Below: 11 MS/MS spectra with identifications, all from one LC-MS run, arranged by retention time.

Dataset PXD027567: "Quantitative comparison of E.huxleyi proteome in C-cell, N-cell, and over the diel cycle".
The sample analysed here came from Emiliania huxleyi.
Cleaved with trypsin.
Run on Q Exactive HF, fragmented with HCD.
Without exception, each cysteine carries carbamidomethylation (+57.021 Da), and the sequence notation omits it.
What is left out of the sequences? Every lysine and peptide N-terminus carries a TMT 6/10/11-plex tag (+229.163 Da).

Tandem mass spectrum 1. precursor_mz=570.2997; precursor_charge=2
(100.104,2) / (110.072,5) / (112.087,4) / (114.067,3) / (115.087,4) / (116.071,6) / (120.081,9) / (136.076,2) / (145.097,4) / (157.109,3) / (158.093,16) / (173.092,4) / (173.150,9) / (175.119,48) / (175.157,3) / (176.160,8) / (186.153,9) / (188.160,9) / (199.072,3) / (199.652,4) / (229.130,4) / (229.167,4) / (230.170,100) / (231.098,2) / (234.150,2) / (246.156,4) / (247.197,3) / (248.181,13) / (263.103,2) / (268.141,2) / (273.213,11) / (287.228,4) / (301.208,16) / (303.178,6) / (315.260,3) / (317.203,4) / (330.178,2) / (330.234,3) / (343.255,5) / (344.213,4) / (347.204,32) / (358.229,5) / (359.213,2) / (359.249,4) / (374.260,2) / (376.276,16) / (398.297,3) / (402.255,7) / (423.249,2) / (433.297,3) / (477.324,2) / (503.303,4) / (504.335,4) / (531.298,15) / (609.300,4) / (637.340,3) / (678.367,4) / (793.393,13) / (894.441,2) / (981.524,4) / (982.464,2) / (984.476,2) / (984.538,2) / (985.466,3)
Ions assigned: y_1 = 175.12 | y_2 = 246.16 | y_3 = 347.20 | y_5 = 609.30 | b_1 = 301.21 | b_2 = 402.26 | b_3 = 531.30 | b_4 = 678.37 | b_5 = 793.39 | b_6 = 894.44 | y_1-H2O = 157.11 | y_1-NH3 = 158.09 | y_2-NH3 = 229.13 | y_3-NH3 = 330.18 | a_1 = 273.21 | a_2 = 374.26 | a_3 = 503.30 | Imm-R-NH3 = 112.09 | Imm-F = 120.08 | intact tag = 230.17
Call: ATEFDTAR
Conf.: 99%
PTMs: only the fixed ones
Source protein: Guanylate-binding protein N-terminal domain-containing protein (EHUX00137_LOCUS37742, A0A7S3TFN0)
Order not shown by the fragments: none

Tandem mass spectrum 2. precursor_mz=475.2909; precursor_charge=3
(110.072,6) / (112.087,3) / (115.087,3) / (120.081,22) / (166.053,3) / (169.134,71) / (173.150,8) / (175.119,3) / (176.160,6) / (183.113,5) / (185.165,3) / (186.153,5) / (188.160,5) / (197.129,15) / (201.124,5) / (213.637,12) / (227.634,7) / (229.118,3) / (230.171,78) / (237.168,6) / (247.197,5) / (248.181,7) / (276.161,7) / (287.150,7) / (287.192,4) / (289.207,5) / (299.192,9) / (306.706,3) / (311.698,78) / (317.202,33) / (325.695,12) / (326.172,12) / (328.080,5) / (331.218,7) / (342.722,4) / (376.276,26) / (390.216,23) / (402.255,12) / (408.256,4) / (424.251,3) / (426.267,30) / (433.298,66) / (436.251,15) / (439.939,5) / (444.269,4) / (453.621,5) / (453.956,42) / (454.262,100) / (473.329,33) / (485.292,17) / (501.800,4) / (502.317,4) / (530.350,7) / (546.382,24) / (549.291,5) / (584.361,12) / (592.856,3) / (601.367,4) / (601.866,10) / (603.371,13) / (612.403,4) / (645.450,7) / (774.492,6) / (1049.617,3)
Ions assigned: y_1 = 376.28 | y_2 = 433.30 | y_3 = 546.38 | y_4 = 645.45 | y_5 = 774.49 | b_1 = 317.20 | b_2 = 454.26 | b_2 2+ = 227.63 | b_3 2+ = 276.16 | b_4 2+ = 325.70 | b_5 2+ = 390.22 | b_2-H2O = 436.25 | a_1 = 289.21 | a_2 = 426.27 | internal PVE = 326.17 | Imm-H = 110.07 | intact tag = 230.17
Call: SHPVEVIGK
Conf.: 90%
PTMs: only the fixed ones
Order not shown by the fragments: none

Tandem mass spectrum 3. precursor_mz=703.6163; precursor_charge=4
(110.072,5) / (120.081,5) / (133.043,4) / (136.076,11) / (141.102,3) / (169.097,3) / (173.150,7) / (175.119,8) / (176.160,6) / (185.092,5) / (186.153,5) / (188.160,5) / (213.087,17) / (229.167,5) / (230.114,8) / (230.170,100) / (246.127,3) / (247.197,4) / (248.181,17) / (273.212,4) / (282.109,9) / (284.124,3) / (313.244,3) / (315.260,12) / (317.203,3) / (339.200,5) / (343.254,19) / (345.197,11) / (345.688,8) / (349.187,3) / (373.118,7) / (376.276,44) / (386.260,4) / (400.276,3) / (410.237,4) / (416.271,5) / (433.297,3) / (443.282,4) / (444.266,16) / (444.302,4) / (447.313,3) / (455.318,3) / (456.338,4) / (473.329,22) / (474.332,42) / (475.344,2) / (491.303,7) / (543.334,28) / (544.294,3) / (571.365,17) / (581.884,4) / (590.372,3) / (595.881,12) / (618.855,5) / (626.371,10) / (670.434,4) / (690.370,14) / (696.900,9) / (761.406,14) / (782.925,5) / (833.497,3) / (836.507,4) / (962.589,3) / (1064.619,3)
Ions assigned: y_1 = 376.28 | y_2 = 491.30 | y_3 = 590.37 | y_6 2+ = 618.86 | y_8 2+ = 696.90 | y_10 2+ = 782.93 | b_1 = 345.20 | b_2 = 444.27 | b_3 = 543.33 | b_4 = 690.37 | b_5 = 761.41 | b_4-CH4SO = 626.37 | a_1 = 317.20 | a_2 = 416.27 | internal APD = 284.12 | internal PDC = 373.12 | Imm-C(cam) = 133.04 | intact tag = 230.17
Call: DVVM[Oxidation]APDCIGDGVKECVDK as its M+1 isotope
Conf.: 99%
PTMs: oxidation on M4
Source protein: Phosphoglycerate kinase (PGK_1, R1FZ52)
Order not shown by the fragments: P6-I9, G10-D11, G12-V13, K14-C16

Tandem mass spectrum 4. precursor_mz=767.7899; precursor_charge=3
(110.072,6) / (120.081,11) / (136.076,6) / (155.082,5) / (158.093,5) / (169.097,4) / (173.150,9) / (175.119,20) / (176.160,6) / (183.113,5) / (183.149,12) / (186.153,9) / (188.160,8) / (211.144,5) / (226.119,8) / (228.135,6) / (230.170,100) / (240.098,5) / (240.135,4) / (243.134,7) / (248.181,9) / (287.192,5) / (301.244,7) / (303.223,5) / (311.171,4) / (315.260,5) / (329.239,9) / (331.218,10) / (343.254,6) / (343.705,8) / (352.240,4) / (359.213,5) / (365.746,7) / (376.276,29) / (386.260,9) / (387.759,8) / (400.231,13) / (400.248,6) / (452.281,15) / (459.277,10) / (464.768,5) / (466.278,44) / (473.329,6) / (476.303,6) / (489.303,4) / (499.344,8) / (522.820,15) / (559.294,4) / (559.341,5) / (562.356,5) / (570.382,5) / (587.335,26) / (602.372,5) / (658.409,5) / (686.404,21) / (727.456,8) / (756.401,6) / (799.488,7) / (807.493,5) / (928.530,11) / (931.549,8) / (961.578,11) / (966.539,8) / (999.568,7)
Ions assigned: y_1 = 175.12 | y_3 = 400.23 | y_6 = 961.58 | b_1 = 331.22 | b_2 = 459.28 | b_3 = 587.34 | b_4 = 686.40 | b_5 = 799.49 | b_6 = 928.53 | b_7 = 999.57 | y_1-NH3 = 158.09 | a_1 = 303.22 | a_3 = 559.34 | a_4 = 658.41 | internal GFK = 562.36 | Imm-F = 120.08 | intact tag = 230.17
Call: TQQVIEALNLGFKPQR as its M+1 isotope
Conf.: 99%
PTMs: only the fixed ones
Order not shown by the fragments: L8-L10, G11-K13, P14-Q15

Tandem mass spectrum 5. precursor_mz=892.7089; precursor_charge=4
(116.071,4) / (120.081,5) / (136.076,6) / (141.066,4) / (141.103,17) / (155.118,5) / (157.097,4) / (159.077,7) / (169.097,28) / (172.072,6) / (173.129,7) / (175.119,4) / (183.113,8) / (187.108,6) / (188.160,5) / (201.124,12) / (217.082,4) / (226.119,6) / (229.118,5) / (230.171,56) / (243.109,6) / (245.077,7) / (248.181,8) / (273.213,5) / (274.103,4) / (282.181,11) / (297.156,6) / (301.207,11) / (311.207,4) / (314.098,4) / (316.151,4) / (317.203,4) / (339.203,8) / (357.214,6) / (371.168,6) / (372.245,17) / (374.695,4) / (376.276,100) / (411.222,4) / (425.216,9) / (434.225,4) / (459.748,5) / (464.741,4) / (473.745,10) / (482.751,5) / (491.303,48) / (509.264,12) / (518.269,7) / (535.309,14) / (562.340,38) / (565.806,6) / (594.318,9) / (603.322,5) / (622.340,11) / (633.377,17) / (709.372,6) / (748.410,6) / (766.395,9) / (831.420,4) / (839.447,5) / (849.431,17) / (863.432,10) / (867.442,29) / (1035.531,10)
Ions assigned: y_1 = 376.28 | y_2 = 491.30 | y_3 = 562.34 | y_4 = 633.38 | y_5 = 748.41 | y_6 = 863.43 | b_1 = 301.21 | b_2 = 372.25 | b_3 = 535.31 | b_4 = 622.34 | b_5 = 709.37 | b_6 = 766.40 | b_7 = 867.44 | b_9 = 1035.53 | b_7-H2O = 849.43 | a_1 = 273.21 | a_7 = 839.45 | internal GT-H2O = 141.07 | internal PA-CO = 141.10 | internal GV = 157.10 | internal GT = 159.08 | internal PA = 169.10 | internal GN = 172.07 | internal VT-CO = 173.13 | internal VT-H2O = 183.11 | internal VT = 201.12 | internal ES = 217.08 | internal DL = 229.12 | internal AGN = 243.11 | internal DE = 245.08 | internal SAD = 274.10 | internal PAL = 282.18 | internal TVD = 316.15 | internal PALG = 339.20 | Imm-Y = 136.08 | intact tag = 230.17
Call: AAYSSGTPALGVGAGNAVVTVDESADLDDAADK as its M+2 isotope
Conf.: 90%
PTMs: only the fixed ones
Source protein: Succinate-semialdehyde dehydrogenase [NAD(P)] (EMIHUDRAFT_432606, R1DVE7)
Order not shown by the fragments: P8-A9, L10-L27

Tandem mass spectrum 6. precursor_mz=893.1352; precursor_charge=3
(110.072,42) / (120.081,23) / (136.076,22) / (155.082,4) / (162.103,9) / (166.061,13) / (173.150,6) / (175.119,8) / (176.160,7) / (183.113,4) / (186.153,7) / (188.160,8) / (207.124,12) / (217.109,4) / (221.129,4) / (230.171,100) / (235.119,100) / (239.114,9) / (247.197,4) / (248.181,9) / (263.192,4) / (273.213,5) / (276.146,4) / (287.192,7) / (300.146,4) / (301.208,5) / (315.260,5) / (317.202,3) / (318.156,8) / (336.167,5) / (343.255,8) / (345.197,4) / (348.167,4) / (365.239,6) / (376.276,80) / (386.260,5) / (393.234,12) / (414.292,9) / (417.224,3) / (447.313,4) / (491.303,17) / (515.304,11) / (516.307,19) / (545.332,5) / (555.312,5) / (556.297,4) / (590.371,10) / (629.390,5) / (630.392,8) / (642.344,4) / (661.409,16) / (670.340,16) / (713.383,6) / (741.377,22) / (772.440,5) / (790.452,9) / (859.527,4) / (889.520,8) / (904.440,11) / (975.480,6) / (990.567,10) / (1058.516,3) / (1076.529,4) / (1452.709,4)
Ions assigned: y_1 = 376.28 | y_2 = 491.30 | y_3 = 590.37 | y_4 = 661.41 | y_5 = 790.45 | y_6 = 889.52 | y_7 = 990.57 | b_1 = 393.23 | b_2 = 556.30 | b_3 = 670.34 | b_4 = 741.38 | b_5 = 904.44 | b_6 = 975.48 | b_7 = 1076.53 | y_5-H2O = 772.44 | y_8-H2O 2+ = 555.31 | b_7-H2O = 1058.52 | a_1 = 365.24 | a_3 = 642.34 | a_4 = 713.38 | internal PH-CO = 207.12 | internal PH = 235.12 | internal HT = 239.11 | internal PHT-H2O = 318.16 | internal PHT = 336.17 | Imm-H = 110.07 | Imm-F = 120.08 | Imm-Y = 136.08 | intact tag = 230.17
Call: YYNAYATFLDPHTVEAVDK as its M+2 isotope
Conf.: 99%
PTMs: only the fixed ones
Order not shown by the fragments: F8-H12

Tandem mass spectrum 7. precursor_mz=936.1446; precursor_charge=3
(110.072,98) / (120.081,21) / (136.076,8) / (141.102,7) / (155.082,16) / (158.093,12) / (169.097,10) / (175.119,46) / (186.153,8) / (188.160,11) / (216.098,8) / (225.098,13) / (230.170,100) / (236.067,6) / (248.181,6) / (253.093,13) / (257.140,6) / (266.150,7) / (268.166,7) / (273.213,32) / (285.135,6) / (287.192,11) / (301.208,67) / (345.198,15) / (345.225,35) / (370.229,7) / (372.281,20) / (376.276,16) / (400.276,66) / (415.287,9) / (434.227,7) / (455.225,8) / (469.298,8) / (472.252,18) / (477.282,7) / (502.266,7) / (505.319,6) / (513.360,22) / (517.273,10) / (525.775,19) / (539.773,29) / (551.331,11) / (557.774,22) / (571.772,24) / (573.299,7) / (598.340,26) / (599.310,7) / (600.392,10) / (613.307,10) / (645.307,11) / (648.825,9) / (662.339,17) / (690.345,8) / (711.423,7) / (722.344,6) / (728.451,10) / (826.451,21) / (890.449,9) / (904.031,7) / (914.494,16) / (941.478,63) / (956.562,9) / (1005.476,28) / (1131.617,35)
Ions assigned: y_1 = 175.12 | y_3 = 345.23 | y_5 = 517.27 | y_11 = 1131.62 | b_1 = 287.19 | b_2 = 434.23 | b_4 = 662.34 | b_6 = 890.45 | b_7 = 1005.48 | b_8 2+ = 571.77 | b_9 2+ = 645.31 | y_1-NH3 = 158.09 | b_2-CH4SO = 370.23 | b_3-CH4SO = 469.30 | b_4-CH4SO = 598.34 | b_5-CH4SO = 711.42 | b_6-CH4SO = 826.45 | b_7-CH4SO = 941.48 | b_11-H2O 2+ = 722.34 | internal PGI = 268.17 | internal PGIYA = 502.27 | Imm-H = 110.07 | Imm-F = 120.08 | Imm-Y = 136.08 | intact tag = 230.17
Call: GM[Oxidation]VEIDDHFATNVPGIYAIGDAVR as its M+1 isotope
Conf.: 90%
PTMs: oxidation on M2
Source protein: Dihydrolipoyl dehydrogenase (DLD1, R1FEK3)
Order not shown by the fragments: V3-E4, I5-D6, A10-V13, P14-I19, G20-D21, A22-V23

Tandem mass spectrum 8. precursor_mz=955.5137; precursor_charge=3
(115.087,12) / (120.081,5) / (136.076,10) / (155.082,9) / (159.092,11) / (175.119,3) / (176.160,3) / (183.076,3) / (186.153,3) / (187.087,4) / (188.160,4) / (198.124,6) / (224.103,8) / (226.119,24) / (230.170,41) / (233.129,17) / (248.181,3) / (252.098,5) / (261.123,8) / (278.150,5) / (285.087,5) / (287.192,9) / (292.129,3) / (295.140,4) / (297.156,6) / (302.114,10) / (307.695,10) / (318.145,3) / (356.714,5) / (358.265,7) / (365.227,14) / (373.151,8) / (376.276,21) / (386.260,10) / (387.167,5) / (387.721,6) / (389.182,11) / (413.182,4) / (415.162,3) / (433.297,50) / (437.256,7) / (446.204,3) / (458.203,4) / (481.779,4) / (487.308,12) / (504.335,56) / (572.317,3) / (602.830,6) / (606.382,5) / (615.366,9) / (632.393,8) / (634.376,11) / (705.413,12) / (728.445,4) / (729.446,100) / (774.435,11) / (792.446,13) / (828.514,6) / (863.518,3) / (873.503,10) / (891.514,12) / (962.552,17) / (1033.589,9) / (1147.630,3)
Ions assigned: y_1 = 376.28 | y_2 = 433.30 | y_3 = 504.34 | y_4 = 632.39 | y_5 = 729.45 | y_5 2+ = 365.23 | y_6 = 828.51 | b_1 = 287.19 | b_2 = 386.26 | b_3 = 487.31 | b_4 = 634.38 | b_5 = 705.41 | b_6 = 792.45 | b_7 = 891.51 | b_8 = 962.55 | b_9 = 1033.59 | b_10 = 1147.63 | y_4-NH3 = 615.37 | y_5-NH3 2+ = 356.71 | b_6-H2O = 774.44 | b_7-H2O = 873.50 | a_2 = 358.27 | a_4 = 606.38 | a_7 = 863.52 | internal GP = 155.08 | internal PQ-CO = 198.12 | internal PQ = 226.12 | internal PY-CO = 233.13 | internal PY = 261.12 | internal YQ = 292.13 | internal PQA = 297.16 | internal WD = 302.11 | internal GPY = 318.15 | internal AWD = 373.15 | internal PYQ = 389.18 | internal GPYQ = 446.20 | Imm-F = 120.08 | Imm-Y = 136.08 | Imm-W = 159.09 | intact tag = 230.17
Call: GVTFASVAANGPYQAWDAVPQAGK as its M+1 isotope
Conf.: 99%
PTMs: only the fixed ones
Source protein: Light harvesting protein (Lhcf59, R1BTM8)
Order not shown by the fragments: G11-A18

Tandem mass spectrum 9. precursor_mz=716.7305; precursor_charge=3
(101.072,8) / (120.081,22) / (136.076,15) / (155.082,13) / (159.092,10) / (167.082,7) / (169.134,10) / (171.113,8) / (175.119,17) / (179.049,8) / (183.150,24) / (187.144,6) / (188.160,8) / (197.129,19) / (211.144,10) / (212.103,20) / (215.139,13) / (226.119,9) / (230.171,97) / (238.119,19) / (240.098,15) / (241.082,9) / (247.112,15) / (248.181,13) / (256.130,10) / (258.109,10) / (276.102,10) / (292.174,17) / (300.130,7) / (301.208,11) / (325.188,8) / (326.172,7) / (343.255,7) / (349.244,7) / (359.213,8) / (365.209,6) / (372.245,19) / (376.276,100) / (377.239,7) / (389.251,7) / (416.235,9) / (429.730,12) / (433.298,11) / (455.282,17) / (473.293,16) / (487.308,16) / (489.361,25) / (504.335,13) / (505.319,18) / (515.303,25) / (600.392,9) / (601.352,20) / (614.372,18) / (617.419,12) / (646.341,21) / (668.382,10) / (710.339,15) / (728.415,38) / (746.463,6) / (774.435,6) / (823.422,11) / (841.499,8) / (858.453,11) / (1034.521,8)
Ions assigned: y_1 = 376.28 | y_2 = 489.36 | y_3 = 617.42 | y_4 = 746.46 | b_1 = 377.24 | b_4 = 710.34 | b_5 = 823.42 | b_7 = 1034.52 | y_3-NH3 = 600.39 | b_4-CH4SO = 646.34 | a_1 = 349.24 | internal PGT-H2O = 238.12 | internal PGT = 256.13 | internal LPN = 325.19 | internal DLP = 326.17 | Imm-Q = 101.07 | Imm-F = 120.08 | intact tag = 230.17
Call: FM[Oxidation]ADLPNPGTLEQLK
Conf.: 90%
PTMs: oxidation on M2
Order not shown by the fragments: M2-D4, P6-N7, P8-L11

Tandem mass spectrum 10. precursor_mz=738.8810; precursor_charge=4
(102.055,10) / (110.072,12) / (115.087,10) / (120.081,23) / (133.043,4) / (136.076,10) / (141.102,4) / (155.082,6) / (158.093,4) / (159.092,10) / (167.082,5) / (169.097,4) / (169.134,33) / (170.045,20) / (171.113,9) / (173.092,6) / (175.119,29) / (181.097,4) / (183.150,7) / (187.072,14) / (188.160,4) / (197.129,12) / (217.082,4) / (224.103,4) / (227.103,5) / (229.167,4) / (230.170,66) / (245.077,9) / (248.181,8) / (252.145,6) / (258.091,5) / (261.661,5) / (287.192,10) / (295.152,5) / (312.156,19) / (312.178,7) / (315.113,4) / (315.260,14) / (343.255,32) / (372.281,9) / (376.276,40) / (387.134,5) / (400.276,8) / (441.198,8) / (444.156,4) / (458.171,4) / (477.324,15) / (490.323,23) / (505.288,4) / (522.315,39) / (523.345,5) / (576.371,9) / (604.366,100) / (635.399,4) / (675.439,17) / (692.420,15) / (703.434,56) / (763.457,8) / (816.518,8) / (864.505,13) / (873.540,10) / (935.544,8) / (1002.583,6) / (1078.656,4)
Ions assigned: y_1 = 175.12 | y_2 = 312.18 | y_4 = 522.32 | y_4 2+ = 261.66 | y_5 = 635.40 | y_6 = 692.42 | y_7 = 763.46 | y_8 = 864.51 | y_9 = 935.54 | b_1 = 343.26 | b_2 = 490.32 | b_3 = 604.37 | b_4 = 703.43 | b_5 = 816.52 | b_6 = 873.54 | b_7 = 1002.58 | y_1-NH3 = 158.09 | y_2-NH3 = 295.15 | y_4-NH3 = 505.29 | a_1 = 315.26 | a_3 = 576.37 | a_4 = 675.44 | internal GP = 155.08 | internal PV-CO = 169.13 | internal LG = 171.11 | internal AT = 173.09 | internal GE = 187.07 | internal PV = 197.13 | internal DE-CO = 217.08 | internal EP = 227.10 | internal DE = 245.08 | internal PC = 258.09 | internal PVD = 312.16 | internal GPC = 315.11 | internal PCE = 387.13 | internal EPVD = 441.20 | internal GPCE = 444.16 | internal PCEA = 458.17 | Imm-E = 102.06 | Imm-H = 110.07 | Imm-F = 120.08 | Imm-C(cam) = 133.04 | intact tag = 230.17
Call: IFNVLGEPVDEMGPCEATAGLPIHR as its M+1 isotope
Conf.: 99%
PTMs: only the fixed ones
Source protein: ATP synthase subunit beta, chloroplastic (atpB, Q4G3C8)
Order not shown by the fragments: P8-E16, P22-I23

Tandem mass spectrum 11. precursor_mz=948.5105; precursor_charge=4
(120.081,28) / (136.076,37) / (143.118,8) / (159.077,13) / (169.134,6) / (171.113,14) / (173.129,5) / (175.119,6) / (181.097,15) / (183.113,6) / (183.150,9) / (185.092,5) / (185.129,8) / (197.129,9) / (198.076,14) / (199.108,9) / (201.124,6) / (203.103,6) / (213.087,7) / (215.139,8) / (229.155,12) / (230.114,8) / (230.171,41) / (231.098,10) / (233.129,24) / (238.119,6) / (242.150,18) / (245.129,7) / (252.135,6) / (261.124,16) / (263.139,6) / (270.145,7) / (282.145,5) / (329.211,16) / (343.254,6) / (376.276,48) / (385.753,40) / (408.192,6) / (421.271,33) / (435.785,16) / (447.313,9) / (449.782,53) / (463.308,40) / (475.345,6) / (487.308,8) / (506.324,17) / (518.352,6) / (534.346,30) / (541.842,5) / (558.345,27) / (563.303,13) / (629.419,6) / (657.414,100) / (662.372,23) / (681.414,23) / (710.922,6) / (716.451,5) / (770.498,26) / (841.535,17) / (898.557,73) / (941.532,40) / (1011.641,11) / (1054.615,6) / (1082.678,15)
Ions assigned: y_1 = 376.28 | y_2 = 463.31 | y_3 = 534.35 | y_4 = 681.41 | y_6 = 941.53 | y_7 = 1054.62 | b_1 = 343.25 | b_3 = 487.31 | b_4 = 558.35 | b_5 = 657.41 | b_6 = 770.50 | b_7 = 841.54 | b_8 = 898.56 | b_9 = 1011.64 | b_10 = 1082.68 | a_5 = 629.42 | internal AV-CO = 143.12 | internal SA = 159.08 | internal AV = 171.11 | internal VT-CO = 173.13 | internal TP-H2O = 181.10 | internal VT-H2O = 183.11 | internal TT-H2O = 185.09 | internal LA = 185.13 | internal TP = 199.11 | internal VT = 201.12 | internal TT = 203.10 | internal TE-H2O = 213.09 | internal AGT = 230.11 | internal TE = 231.10 | internal PY-CO = 233.13 | internal LAG = 242.15 | internal PY = 261.12 | internal YV = 263.14 | internal PYF = 408.19 | Imm-F = 120.08 | Imm-Y = 136.08 | intact tag = 230.17
Call: LGSAVLAGLAGTPTTECAYVASSVTELPYFASK as its M+1 isotope
Conf.: 90%
PTMs: only the fixed ones
Source protein: Malate dehydrogenase (EHUX00137_LOCUS3154, A0A6T0FVV8)
Order not shown by the fragments: G2-S3, G11-E26, P28-Y29